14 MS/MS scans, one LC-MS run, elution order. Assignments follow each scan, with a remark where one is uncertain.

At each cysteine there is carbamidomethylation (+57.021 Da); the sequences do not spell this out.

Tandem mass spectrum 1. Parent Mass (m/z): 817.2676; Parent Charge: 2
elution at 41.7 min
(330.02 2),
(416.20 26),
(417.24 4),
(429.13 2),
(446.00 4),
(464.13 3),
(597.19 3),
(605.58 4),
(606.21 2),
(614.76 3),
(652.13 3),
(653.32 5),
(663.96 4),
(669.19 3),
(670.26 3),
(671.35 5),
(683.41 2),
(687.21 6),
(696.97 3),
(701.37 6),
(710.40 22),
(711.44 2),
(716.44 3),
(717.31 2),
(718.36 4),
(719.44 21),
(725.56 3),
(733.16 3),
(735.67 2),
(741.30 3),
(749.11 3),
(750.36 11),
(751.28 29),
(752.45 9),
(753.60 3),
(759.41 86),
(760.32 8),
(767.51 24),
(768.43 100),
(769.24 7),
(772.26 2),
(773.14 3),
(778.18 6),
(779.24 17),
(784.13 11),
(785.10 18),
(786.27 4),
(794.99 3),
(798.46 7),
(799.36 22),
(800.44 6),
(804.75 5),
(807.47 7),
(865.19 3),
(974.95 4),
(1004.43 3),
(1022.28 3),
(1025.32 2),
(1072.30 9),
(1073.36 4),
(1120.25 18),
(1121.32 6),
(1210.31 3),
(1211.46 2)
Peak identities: 416.20 y4; 597.19 y5 +T[Phospho]; 751.28 y7 +PG; 1072.30 y10 +PGS[Phospho]; 653.32 y7-H3PO4; 464.13 b5-H3PO4; 785.10 b8-H3PO4; 865.19 b8-H2O; 1120.25 b11-H3PO4; 768.43 prec-H3PO4 2+; 417.24 y4 iso1; 752.45 y7 iso1; 786.27 b8-H3PO4 iso1; 1073.36 y10 iso1; 1121.32 b11-H3PO4 iso1
What it could be:
1. SGYS[Phospho]SPGS[Phospho]PGT[Phospho]PGSR 35%
2. SGYSS[Phospho]PGS[Phospho]PGT[Phospho]PGSR 30%
3. S[Phospho]GYSSPGS[Phospho]PGT[Phospho]PGSR 5%
Precursor neutral mass: 1632.521 Da

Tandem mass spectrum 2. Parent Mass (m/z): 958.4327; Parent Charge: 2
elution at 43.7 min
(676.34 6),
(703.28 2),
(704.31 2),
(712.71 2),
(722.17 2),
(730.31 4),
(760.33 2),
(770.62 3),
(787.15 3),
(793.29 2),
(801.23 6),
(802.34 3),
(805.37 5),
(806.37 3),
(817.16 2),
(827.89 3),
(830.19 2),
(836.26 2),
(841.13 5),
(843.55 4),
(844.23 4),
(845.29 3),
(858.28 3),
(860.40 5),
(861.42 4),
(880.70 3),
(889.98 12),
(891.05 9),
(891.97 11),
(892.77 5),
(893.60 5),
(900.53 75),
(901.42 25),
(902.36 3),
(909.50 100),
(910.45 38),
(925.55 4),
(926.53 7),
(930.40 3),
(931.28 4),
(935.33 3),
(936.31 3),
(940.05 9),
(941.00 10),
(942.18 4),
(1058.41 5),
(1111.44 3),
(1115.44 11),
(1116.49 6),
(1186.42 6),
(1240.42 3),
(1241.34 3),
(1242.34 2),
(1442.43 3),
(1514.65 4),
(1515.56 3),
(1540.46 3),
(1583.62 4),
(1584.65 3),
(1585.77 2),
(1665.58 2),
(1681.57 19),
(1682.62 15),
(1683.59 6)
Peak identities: 676.34 y7; 805.37 y8 +E; 1058.41 y11 +PGV; 1115.44 y12 +G; 1186.42 y13 +A; 1514.65 y16 +SQL; 1681.57 y17 +S[Phospho]; 889.98 y18 2+ +P; 730.31 b6; 801.23 b7 +A; 858.28 b8 +G; 1111.44 b11 +PGV; 1240.42 b12 +E; 1540.46 b16; 1583.62 y17-H3PO4; 703.28 b7-H3PO4; 760.33 b8-H3PO4; 1442.43 b16-H3PO4; 830.19 a8; 909.50 prec-H3PO4 2+; 802.34 b7 iso1; 806.37 y8 iso1; 1116.49 y12 iso1; 1241.34 b12 iso1; 1515.56 y16 iso1; 1584.65 y17-H3PO4 iso1; 1682.62 y17 iso1
What it could be:
1. HPS[Phospho]SQLAGPGVEGGEGTQK 50%
2. HPSS[Phospho]QLAGPGVEGGEGTQK 50%
Precursor neutral mass: 1914.851 Da

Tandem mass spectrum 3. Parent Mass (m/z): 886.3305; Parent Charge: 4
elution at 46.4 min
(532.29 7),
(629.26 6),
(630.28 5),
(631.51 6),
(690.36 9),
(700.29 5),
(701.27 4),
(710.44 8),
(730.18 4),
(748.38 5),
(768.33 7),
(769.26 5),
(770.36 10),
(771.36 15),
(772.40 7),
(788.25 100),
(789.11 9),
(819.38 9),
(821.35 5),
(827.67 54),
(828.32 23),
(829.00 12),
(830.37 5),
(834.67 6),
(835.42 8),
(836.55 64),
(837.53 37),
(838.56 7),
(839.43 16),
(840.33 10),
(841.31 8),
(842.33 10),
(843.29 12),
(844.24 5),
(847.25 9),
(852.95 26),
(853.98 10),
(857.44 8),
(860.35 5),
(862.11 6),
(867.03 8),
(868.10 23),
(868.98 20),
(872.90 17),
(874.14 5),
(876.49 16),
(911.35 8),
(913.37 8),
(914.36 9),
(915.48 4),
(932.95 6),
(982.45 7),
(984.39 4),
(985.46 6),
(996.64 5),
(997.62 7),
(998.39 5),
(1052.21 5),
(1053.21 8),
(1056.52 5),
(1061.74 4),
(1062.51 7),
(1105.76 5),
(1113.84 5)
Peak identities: 532.29 y5; 690.36 y7 +GT; 819.38 y8 +E; 710.44 y13 2+; 932.95 y17 2+; 748.38 b9; 835.42 b10 +S; 839.43 b17 2+; 914.36 b11-H2O; 915.48 b11-H2O iso1
What it could be:
1. EGGGDSSASSPTEEEQEQGEMSACS[Phospho]DEGTAQEGK as its M+1 isotope 45%
2. EGGGDSSASSPTEEEQEQGEMS[Phospho]ACSDEGTAQEGK as its M+1 isotope 20%
3. EGGGDSSASSPTEEEQEQGEMSACSDEGT[Phospho]AQEGK as its M+1 isotope 10%
4. EGGGDSSASS[Phospho]PTEEEQEQGEMSACSDEGTAQEGK as its M+1 isotope 5%
Precursor neutral mass: 3541.293 Da (M+1 peak)

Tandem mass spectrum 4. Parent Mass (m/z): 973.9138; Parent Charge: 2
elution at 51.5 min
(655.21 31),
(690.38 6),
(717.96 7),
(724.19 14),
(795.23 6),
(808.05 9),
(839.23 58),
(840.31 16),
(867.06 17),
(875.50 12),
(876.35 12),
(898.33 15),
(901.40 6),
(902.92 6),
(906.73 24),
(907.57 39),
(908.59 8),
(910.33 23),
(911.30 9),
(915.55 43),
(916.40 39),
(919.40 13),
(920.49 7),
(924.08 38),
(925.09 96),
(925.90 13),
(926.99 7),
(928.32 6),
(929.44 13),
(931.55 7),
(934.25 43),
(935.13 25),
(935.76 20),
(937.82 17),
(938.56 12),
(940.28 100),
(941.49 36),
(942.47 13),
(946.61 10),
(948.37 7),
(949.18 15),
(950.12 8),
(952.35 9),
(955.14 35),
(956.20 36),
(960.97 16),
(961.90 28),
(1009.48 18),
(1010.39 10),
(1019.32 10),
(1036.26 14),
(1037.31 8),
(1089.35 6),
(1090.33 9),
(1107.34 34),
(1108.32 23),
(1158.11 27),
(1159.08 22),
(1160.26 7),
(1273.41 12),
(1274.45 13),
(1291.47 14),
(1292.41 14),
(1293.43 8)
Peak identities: 655.21 y6; 839.23 y8 +PS; 910.33 y9 +A; 1036.26 b11; 1107.34 b12 +A; 1291.47 b14 +PS; 724.19 y7-H2O; 690.38 b7-NH3; 948.37 b10-NH3; 1019.32 b11-NH3; 1009.48 b12-H3PO4; 1089.35 b12-H2O; 1090.33 b12-NH3; 1273.41 b14-H2O; 1274.45 b14-NH3; 924.08 prec-H3PO4 2+; 840.31 y8 iso1; 911.30 y9 iso1; 1010.39 b12-H3PO4 iso1; 1037.31 b11 iso1; 1108.32 b12 iso1; 1292.41 b14 iso1
What it could be:
1. LGGS[Phospho]PTNGNSAAPSPPESEP as its M+1 isotope 40%
2. LGGSPTNGNS[Phospho]AAPSPPESEP as its M+1 isotope 10%
3. LGGSPT[Phospho]NGNSAAPSPPESEP as its M+1 isotope 5%
Precursor neutral mass: 1945.813 Da (M+1 peak)

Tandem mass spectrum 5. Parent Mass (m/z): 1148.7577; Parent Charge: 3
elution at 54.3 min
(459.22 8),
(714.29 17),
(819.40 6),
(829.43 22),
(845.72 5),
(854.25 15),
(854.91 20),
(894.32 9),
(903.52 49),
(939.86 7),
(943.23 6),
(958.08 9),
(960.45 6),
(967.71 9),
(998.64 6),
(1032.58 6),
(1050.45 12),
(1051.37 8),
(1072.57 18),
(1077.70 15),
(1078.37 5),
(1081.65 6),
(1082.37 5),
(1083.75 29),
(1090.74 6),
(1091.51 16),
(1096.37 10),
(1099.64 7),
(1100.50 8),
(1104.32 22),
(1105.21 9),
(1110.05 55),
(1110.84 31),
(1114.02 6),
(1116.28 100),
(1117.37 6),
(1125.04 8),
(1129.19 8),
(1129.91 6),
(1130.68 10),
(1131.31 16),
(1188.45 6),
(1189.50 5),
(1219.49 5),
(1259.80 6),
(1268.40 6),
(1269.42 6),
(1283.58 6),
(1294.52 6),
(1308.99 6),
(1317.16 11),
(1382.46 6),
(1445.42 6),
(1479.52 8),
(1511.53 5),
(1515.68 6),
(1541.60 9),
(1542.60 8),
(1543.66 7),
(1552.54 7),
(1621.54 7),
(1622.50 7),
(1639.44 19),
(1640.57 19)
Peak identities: 459.22 y4; 714.29 y7 +PSA; 829.43 y8 +D; 1188.45 y11 +TEE; 1541.60 y14 +GS[Phospho]E; 854.91 y15 2+ +S[Phospho]; 967.71 y17 2+ +QP; 1096.37 b10; 1268.40 b12 +GD; 1382.46 b13 +N; 1511.53 b14 +E; 1639.44 b15 +Q; 1129.19 b20 2+; 845.72 y15-H2O 2+; 854.25 y16-H3PO4 2+; 894.32 y16-H2O 2+; 1294.52 y23-H2O 2+; 1078.37 b10-H2O; 1621.54 b15-H2O; 943.23 b17-H2O 2+; 1130.68 b21-H3PO4 2+; 1317.16 b24-H3PO4 2+; 903.52 y16 2+ or b17-H3PO4 2+; 1116.28 prec-H3PO4 3+; 1189.50 y11 iso1; 1542.60 y14 iso1; 1640.57 b15 iso1
What it could be:
1. ELVGDTGS[Phospho]QEGDNEQPS[Phospho]GS[Phospho]ETEEDPSASPQK 35%
2. ELVGDT[Phospho]GSQEGDNEQPS[Phospho]GS[Phospho]ETEEDPSASPQK 25%
3. ELVGDTGS[Phospho]QEGDNEQPSGS[Phospho]ET[Phospho]EEDPSASPQK 10%
4. ELVGDTGS[Phospho]QEGDNEQPS[Phospho]GSET[Phospho]EEDPSASPQK 10%
Precursor neutral mass: 3443.251 Da

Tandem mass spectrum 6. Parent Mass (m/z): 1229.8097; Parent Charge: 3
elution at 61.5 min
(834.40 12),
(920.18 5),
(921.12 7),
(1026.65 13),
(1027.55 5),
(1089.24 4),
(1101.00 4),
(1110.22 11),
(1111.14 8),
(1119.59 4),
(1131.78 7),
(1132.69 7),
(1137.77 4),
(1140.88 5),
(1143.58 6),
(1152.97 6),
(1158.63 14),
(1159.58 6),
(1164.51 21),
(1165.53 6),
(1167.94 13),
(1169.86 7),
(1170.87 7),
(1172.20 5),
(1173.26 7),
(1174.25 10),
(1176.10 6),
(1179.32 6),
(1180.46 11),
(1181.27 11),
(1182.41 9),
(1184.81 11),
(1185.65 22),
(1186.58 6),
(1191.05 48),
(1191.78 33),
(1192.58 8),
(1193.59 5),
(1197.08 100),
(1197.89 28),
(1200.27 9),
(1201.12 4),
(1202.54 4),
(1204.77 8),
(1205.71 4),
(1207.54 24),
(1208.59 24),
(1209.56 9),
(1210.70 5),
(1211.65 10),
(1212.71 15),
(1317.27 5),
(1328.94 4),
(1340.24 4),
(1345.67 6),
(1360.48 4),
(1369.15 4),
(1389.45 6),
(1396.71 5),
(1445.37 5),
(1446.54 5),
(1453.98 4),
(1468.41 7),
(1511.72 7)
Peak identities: 834.40 y7; 1207.54 y10 +PEM[Oxidation]; 1026.65 y18 2+; 1167.94 y20 2+ +DS[Phospho]; 1345.67 y24 2+; 1468.41 b14; 1140.88 b22-H3PO4 2+; 1191.05 b23-H3PO4 2+; 1110.22 y9 or y19 2+; 1181.27 b22-NH3 2+ or b22-H2O 2+; 1197.08 prec-H3PO4 3+
What it could be:
1. GPSS[Phospho]QEDESGGLEDS[Phospho]PDRGACSTPEM[Oxidation]PQFESVK as its M+1 isotope 35%
2. GPS[Phospho]SQEDESGGLEDS[Phospho]PDRGACSTPEM[Oxidation]PQFESVK as its M+1 isotope 30%
3. GPSSQEDES[Phospho]GGLEDS[Phospho]PDRGACSTPEM[Oxidation]PQFESVK as its M+1 isotope 5%
Precursor neutral mass: 3686.407 Da (M+1 peak)

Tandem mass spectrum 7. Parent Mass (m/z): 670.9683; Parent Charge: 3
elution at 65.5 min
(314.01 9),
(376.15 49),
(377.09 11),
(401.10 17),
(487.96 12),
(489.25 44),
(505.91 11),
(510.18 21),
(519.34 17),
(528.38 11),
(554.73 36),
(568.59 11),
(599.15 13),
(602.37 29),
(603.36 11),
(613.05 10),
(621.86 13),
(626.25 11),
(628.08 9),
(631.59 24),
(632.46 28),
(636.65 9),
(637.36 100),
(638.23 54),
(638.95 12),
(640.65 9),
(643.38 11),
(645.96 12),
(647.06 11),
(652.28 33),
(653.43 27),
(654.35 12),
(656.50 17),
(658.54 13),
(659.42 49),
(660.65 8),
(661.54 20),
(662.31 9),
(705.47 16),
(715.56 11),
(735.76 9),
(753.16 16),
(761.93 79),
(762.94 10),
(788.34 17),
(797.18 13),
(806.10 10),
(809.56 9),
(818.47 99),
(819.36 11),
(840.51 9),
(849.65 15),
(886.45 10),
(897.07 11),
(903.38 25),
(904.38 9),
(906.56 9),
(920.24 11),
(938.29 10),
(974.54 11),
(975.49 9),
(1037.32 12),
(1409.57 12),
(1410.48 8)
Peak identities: 376.15 y3 +DNK; 489.25 y4 +L; 602.37 y5 +I; 788.34 y7 +GE; 903.38 y8 +D; 974.54 y9 +A; 487.96 y9 2+; 715.56 y14 2+; 806.10 y15 2+ +T[Phospho]; 849.65 y16 2+ +S; 401.10 b4; 938.29 b9; 1037.32 b10 +V; 519.34 b10 2+; 554.73 b11 2+ +A; 640.65 b13 2+ +DG; 1409.57 b14 +E; 705.47 b14 2+; 761.93 b15 2+ +I; 818.47 b16 2+ +L; 528.38 y10-H2O 2+; 510.18 b10-H2O 2+; 505.91 b11-H3PO4 2+; 656.50 b14-H3PO4 2+; 809.56 b16-H2O 2+; 377.09 y3 iso1; 603.36 y5 iso1; 904.38 y8 iso1; 975.49 y9 iso1; 1410.48 b14 iso1
What it could be:
1. AELST[Phospho]PDGSVADGEILDNK 85%
2. AELS[Phospho]TPDGSVADGEILDNK 10%
Cleavages seen: 11 of 18
Precursor neutral mass: 2009.883 Da
Peptide ends: one end was not made by the enzyme

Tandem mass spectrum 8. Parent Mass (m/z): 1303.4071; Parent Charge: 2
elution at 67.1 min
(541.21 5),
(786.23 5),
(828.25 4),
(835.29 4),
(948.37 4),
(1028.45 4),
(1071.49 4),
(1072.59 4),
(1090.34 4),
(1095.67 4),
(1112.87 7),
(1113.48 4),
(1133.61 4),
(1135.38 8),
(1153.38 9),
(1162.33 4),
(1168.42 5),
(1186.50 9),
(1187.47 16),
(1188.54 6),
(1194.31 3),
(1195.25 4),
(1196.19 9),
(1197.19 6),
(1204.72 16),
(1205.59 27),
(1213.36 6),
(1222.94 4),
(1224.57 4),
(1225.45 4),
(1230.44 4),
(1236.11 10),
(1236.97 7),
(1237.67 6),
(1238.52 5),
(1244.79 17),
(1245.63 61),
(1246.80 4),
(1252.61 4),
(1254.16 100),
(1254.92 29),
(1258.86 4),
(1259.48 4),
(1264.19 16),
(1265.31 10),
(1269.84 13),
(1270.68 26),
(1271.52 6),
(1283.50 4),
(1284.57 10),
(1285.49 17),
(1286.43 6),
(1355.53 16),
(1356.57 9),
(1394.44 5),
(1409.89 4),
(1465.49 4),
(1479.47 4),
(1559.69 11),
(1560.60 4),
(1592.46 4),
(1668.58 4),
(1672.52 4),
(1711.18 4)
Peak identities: 541.21 y5; 1168.42 y10; 1283.50 y11 +D; 1559.69 y13 +M[Oxidation]E; 1672.52 y14 +L; 1133.61 y19 2+; 1245.63 y21 2+ +S[Phospho]G; 786.23 b7; 1394.44 y12-H2O; 1112.87 y20-H3PO4 2+; 835.29 b8-H3PO4; 948.37 b9-H3PO4; 1028.45 b9-H2O; 1224.57 b11-H3PO4; 1254.16 prec-H3PO4 2+; 1560.60 y13 iso1
What it could be:
1. DS[Phospho]GSDEDFLM[Oxidation]EDDDDS[Phospho]DYGSSK as its M+1 isotope 50%
2. DSGS[Phospho]DEDFLM[Oxidation]EDDDDS[Phospho]DYGSSK as its M+1 isotope 20%
3. DS[Phospho]GSDEDFLM[Oxidation]EDDDDSDYGS[Phospho]SK as its M+1 isotope 10%
4. DS[Phospho]GSDEDFLM[Oxidation]EDDDDSDYGSS[Phospho]K as its M+1 isotope 10%
Precursor neutral mass: 2604.800 Da (M+1 peak)

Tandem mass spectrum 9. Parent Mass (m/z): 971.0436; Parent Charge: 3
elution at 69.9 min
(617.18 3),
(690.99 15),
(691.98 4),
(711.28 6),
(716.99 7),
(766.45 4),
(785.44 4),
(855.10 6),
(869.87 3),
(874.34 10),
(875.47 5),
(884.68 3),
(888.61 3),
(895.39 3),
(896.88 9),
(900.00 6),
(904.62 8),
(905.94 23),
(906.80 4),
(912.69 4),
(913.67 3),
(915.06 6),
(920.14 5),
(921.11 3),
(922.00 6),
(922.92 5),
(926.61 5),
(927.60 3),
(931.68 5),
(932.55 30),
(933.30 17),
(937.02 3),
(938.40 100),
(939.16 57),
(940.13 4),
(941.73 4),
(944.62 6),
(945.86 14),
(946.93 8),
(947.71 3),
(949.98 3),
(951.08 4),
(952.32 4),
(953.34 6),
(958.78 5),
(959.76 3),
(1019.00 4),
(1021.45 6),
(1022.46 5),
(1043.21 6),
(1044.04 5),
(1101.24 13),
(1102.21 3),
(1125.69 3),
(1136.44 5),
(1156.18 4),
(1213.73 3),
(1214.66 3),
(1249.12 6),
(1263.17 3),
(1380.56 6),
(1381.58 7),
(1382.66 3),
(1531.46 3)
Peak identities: 874.34 y8; 1021.45 y9 +F; 1136.44 y10 +D; 1380.56 y12 +PF; 690.99 y12 2+; 1531.46 b14; 945.86 b17 2+ +PFD; 933.30 y16-H2O 2+; 1249.12 y23-H3PO4 2+; 896.88 b17-H3PO4 2+; 1019.00 b19-H3PO4 2+; 938.40 prec-H3PO4 3+; 875.47 y8 iso1; 1022.46 y9 iso1
What it could be:
1. MGQAGST[Phospho]ISN[Deamidated]S[Phospho]HAQPFDFPDDSQNAK 30%
2. MGQAGST[Phospho]ISNS[Phospho]HAQ[Deamidated]PFDFPDDSQNAK 25%
Precursor neutral mass: 2910.109 Da

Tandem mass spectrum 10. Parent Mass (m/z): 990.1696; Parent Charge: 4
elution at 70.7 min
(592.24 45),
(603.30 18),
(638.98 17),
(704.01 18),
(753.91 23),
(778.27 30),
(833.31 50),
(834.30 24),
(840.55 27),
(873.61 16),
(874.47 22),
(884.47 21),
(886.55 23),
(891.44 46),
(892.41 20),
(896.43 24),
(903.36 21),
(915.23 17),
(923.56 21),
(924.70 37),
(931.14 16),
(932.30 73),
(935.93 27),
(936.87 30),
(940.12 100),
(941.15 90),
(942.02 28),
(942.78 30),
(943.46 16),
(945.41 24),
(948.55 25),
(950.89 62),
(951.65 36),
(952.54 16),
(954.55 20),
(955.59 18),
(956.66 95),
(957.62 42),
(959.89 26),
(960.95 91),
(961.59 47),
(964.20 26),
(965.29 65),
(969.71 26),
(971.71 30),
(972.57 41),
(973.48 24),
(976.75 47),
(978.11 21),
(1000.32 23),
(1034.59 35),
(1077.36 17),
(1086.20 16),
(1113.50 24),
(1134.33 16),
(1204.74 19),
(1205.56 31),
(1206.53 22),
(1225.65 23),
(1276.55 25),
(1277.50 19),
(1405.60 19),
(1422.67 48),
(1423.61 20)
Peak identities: 833.31 y7; 1000.32 y8 +S[Phospho]; 1113.50 y9 +L; 1034.59 y18 2+; 1225.65 y21 2+ +NST[Phospho]; 1134.33 b11; 1205.56 b12 +A; 1276.55 b13 +A; 1405.60 b14 +E; 965.29 prec-H3PO4 4+; 834.30 y7 iso1; 1206.53 b12 iso1; 1277.50 b13 iso1
What it could be:
1. APSPEPPTEEVAAETNST[Phospho]PDDLEAQDALS[Phospho]PETTEEK as its M+2 isotope 50%
2. APSPEPPTEEVAAETNS[Phospho]TPDDLEAQDALS[Phospho]PETTEEK as its M+2 isotope 25%
3. APSPEPPTEEVAAETN[Deamidated]S[Phospho]TPDDLEAQDALS[Phospho]PETTEEK as its M+1 isotope 5%
Precursor neutral mass: 3956.649 Da (M+2 peak)

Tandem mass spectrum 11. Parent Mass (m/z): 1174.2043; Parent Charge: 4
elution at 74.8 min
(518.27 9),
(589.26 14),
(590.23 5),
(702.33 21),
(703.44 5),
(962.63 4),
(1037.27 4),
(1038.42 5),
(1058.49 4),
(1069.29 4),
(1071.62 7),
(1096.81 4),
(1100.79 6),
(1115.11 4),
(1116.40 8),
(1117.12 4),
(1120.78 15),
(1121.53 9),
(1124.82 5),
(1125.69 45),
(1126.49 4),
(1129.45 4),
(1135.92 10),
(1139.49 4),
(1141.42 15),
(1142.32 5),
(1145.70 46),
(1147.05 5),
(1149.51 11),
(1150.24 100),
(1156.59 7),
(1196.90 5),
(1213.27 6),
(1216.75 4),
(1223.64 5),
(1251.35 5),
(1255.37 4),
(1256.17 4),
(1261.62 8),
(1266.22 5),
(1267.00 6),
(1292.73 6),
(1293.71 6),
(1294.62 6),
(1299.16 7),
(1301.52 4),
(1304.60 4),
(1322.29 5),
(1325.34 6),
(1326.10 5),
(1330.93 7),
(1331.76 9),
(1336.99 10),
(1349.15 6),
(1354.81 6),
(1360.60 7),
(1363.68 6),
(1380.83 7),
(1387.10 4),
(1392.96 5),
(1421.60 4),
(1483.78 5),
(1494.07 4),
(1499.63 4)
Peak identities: 518.27 y5; 589.26 y6 +A; 702.33 y7 +I; 1058.49 y10 +DQL; 1336.99 y22 2+; 1331.76 b31 3+; 590.23 y6 iso1; 703.44 y7 iso1
What it could be:
1. T[Phospho]PEELEDDSDFEQEDYDVRS[Phospho]RTS[Phospho]VQT[Phospho]EDDQLIAGQSAR 10%
2. T[Phospho]PEELEDDS[Phospho]DFEQEDYDVRS[Phospho]RTS[Phospho]VQTEDDQLIAGQSAR 10%
3. T[Phospho]PEELEDDSDFEQEDYDVRS[Phospho]RT[Phospho]S[Phospho]VQTEDDQLIAGQSAR 10%
4. T[Phospho]PEELEDDS[Phospho]DFEQEDY[Phospho]DVRSRTS[Phospho]VQTEDDQLIAGQSAR 5%
Precursor neutral mass: 4692.788 Da

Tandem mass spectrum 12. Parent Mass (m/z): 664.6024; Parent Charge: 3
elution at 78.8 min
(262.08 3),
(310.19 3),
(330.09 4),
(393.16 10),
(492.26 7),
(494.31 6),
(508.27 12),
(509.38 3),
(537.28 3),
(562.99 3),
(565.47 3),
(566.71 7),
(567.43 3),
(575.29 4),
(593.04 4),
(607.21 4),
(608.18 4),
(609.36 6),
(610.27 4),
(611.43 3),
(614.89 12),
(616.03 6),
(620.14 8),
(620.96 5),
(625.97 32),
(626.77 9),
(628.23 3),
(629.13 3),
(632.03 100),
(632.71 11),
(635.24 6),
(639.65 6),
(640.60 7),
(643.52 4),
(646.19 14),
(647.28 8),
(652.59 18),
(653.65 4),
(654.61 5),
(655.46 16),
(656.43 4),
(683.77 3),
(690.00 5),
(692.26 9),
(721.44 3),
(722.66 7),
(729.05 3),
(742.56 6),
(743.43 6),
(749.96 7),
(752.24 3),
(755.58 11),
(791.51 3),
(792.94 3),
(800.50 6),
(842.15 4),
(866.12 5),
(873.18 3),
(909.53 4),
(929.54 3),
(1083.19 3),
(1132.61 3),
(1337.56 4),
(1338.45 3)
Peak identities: 262.08 y2 +SR; 393.16 y3 +M; 508.27 y4 +D; 655.46 y5 +F; 692.26 y11 2+; 749.96 y12 2+ +D; 310.19 b3 +PLV; 494.31 b5 +AL; 609.36 b6 +D; 1337.56 b12; 800.50 b14 2+ +FD; 909.53 b16 2+ +MS; 632.71 y10-H2O 2+; 792.94 y14-H3PO4 2+; 632.03 prec-H3PO4 3+; 509.38 y4 iso1; 656.43 y5 iso1; 1338.45 b12 iso1
What it could be:
1. PLVALDTDS[Phospho]DDDFDMSR 65%
2. PLVALDT[Phospho]DSDDDFDMSR 35%
Precursor neutral mass: 1990.785 Da

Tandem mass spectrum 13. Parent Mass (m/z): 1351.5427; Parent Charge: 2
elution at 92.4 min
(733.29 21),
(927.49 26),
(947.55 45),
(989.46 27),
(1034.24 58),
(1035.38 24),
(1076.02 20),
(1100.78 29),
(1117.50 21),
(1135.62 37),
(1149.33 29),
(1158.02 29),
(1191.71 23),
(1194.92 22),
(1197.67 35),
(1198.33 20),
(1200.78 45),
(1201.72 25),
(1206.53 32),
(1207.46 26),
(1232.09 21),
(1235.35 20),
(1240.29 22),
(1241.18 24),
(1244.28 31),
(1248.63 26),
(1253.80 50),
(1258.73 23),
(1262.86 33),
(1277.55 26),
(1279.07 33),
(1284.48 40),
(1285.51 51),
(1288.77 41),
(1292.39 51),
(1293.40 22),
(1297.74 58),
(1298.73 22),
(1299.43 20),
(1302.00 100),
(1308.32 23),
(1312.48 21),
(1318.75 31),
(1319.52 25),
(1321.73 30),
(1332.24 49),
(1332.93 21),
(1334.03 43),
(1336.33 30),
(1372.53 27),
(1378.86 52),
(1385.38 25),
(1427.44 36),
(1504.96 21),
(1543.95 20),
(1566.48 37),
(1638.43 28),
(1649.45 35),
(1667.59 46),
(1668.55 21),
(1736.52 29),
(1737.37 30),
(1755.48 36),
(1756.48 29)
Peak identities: 947.55 y9; 1135.62 y11 +TS; 1206.53 y12 +A; 1566.48 b13; 1667.59 b14 +T; 733.29 y7-H2O; 1117.50 y11-H2O; 1736.52 b15-H2O; 1076.02 b20-H3PO4 2+; 1302.00 prec-H3PO4 2+; 1207.46 y12 iso1; 1668.55 b14 iso1; 1737.37 b15-H2O iso1
What it could be:
1. DKEET[Phospho]EGNES[Phospho]SEATSPVNAIYSLA as its M+1 isotope 45%
2. DKEETEGNES[Phospho]S[Phospho]EATSPVNAIYSLA as its M+1 isotope 25%
3. DKEET[Phospho]EGNESS[Phospho]EATSPVNAIYSLA as its M+1 isotope 15%
Precursor neutral mass: 2701.071 Da (M+1 peak)

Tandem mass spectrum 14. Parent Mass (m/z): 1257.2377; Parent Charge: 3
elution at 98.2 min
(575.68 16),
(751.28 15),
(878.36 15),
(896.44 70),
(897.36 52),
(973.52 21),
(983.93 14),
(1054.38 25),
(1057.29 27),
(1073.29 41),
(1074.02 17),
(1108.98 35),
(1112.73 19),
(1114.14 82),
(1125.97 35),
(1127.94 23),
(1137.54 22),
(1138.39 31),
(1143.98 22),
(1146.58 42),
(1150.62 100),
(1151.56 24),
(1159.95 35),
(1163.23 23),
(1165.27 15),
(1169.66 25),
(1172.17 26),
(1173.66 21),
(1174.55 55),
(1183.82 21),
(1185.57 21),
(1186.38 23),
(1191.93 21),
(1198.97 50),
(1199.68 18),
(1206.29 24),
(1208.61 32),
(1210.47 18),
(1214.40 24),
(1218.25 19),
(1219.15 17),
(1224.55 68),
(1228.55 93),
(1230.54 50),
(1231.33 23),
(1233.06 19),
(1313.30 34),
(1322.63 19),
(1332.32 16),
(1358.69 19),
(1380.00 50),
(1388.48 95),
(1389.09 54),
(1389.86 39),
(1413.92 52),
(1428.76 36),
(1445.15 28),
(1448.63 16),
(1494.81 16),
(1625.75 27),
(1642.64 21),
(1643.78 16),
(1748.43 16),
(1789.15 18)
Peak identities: 1150.62 y10; 1073.29 y21 2+; 1137.54 y22 2+ +E; 1388.48 y27 2+; 1445.15 y28 2+ +L; 1210.47 b23 2+; 1358.69 b27 2+; 896.44 b9-H3PO4; 1054.38 b20-H3PO4 2+; 1224.55 prec-H3PO4 3+; 1151.56 y10 iso1
What it could be:
1. EGS[Phospho]LGDELLPLGYAEPEPQEGASAGAPS[Phospho]PTLELASR as its M+1 isotope 30%
2. EGS[Phospho]LGDELLPLGYAEPEPQEGASAGAPSPTLELAS[Phospho]R as its M+1 isotope 25%
3. EGS[Phospho]LGDELLPLGYAEPEPQEGASAGAPSPT[Phospho]LELASR as its M+1 isotope 5%
Precursor neutral mass: 3768.691 Da (M+1 peak)

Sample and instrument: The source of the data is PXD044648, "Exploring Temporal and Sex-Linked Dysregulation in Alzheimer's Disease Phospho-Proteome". The analysed material came from Mus musculus. The sample: material: hippocampus; time: 9 months of age; extract: TiO2-enriched phosphopeptides. Digestion was done with trypsin. Spectra were recorded on LTQ Orbitrap Elite using CID fragmentation. Fragments were measured at unit resolution, so match them within 0.5 m/z.